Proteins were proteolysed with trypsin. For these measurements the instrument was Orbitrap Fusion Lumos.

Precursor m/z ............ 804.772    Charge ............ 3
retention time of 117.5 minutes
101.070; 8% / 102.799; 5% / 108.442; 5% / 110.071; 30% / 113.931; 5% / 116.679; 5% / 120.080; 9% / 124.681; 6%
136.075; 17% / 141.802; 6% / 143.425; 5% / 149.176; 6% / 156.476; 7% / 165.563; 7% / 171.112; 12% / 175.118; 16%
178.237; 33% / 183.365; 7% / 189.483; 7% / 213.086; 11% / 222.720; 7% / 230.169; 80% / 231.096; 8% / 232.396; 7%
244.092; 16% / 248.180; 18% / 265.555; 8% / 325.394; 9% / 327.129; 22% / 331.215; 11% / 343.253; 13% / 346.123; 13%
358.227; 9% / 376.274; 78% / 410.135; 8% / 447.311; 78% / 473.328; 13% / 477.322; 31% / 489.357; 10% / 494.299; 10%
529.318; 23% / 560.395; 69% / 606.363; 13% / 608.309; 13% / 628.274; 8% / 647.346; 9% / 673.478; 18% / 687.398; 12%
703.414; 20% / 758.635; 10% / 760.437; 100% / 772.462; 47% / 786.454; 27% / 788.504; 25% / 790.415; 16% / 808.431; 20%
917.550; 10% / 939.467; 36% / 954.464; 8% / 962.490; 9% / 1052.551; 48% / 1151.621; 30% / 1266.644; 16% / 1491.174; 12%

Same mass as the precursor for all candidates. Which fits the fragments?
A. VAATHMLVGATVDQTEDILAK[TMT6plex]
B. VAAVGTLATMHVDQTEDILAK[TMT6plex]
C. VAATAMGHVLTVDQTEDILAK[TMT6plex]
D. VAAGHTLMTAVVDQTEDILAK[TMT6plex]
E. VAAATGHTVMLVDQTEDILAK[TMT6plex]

The answer is E, VAAATGHTVMLVDQTEDILAK[TMT6plex]. Totals of matched b and y ions: 10 for A, 10 for B, 10 for C, 10 for D and 13 for E.

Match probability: 99%
Fragment assignments: {"y_1": 376.274, "y_2": 447.311, "y_3": 560.395, "y_4": 673.478, "y_5": 788.504, "y_6": 917.550, "b_2": 171.112, "b_7": 608.309, "b_9": 808.431, "b_10": 939.467, "b_11": 1052.551, "b_12": 1151.621, "b_13": 1266.644, "b_9-H2O": 790.415, "internal TED": 346.123, "immonium Q": 101.070, "immonium H": 110.071, "whole tag": 230.169}